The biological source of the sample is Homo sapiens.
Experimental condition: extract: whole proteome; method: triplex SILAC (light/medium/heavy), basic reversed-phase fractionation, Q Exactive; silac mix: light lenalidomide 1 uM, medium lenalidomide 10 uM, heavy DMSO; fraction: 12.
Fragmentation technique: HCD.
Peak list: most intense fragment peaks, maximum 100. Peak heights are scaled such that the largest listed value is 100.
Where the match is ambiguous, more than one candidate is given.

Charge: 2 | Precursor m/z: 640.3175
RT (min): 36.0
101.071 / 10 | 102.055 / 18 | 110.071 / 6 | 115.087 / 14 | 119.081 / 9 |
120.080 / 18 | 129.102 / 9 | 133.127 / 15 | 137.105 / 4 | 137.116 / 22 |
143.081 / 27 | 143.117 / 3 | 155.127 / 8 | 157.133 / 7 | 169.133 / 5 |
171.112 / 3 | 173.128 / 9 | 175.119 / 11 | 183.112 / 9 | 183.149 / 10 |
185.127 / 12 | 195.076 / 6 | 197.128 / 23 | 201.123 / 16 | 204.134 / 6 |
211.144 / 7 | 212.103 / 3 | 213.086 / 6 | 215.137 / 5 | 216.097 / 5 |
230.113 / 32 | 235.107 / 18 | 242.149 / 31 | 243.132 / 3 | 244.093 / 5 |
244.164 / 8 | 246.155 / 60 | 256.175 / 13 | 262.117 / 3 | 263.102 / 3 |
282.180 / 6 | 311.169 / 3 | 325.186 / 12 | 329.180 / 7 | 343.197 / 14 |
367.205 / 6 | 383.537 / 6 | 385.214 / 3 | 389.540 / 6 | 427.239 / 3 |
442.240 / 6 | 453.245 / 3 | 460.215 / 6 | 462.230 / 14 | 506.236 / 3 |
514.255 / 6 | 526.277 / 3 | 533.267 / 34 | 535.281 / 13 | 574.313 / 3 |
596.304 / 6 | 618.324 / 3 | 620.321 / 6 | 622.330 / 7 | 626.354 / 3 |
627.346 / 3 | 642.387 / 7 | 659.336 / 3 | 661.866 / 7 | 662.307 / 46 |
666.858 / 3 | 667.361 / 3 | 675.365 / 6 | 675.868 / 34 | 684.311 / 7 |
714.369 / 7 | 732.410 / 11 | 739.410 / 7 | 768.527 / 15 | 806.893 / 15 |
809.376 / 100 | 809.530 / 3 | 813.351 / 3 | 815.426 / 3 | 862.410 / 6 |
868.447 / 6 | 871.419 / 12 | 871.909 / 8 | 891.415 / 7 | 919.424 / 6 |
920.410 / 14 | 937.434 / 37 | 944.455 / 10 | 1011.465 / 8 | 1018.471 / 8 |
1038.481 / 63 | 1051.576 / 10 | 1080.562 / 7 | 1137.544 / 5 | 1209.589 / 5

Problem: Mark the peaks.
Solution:
175.119 y(1) +R
246.155 y(2) +A
462.230 y(4) +TD
533.267 y(5) +A
662.307 y(6) +E
809.376 y(7) +F
937.434 y(8) +Q
1038.481 y(9) +T
1137.544 y(10) +V
143.081 b(2) +AA
242.149 b(3) +V
343.197 b(4) +T
618.324 b(6) +QF
919.424 y(8)-H2O
920.410 y(8)-NH3
460.215 y(8)-H2O^2+
325.186 b(4)-H2O
453.245 b(5)-H2O
115.087 a(2)
143.117 internal AV-CO
171.112 internal AV
173.128 internal VT-CO
183.112 internal VT-H2O
201.123 internal VT
212.103 internal TQ-H2O
230.113 internal TQ
311.169 internal VTQ-H2O
329.180 internal VTQ
101.071 Imm-Q
102.055 Imm-E
120.080 Imm-F

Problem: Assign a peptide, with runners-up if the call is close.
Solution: {"AAVTQFEATDAR": "very high"}

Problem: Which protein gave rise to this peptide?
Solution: Puromycin-sensitive aminopeptidase-like protein (NPEPPSL1, A6NEC2), residues 174 to 185; the same sequence is also encoded elsewhere (other genes: 1).

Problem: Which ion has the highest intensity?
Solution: You are looking at y(7) at m/z 809.376, which corresponds to the last 7 residues (FEATDAR), charge 1+.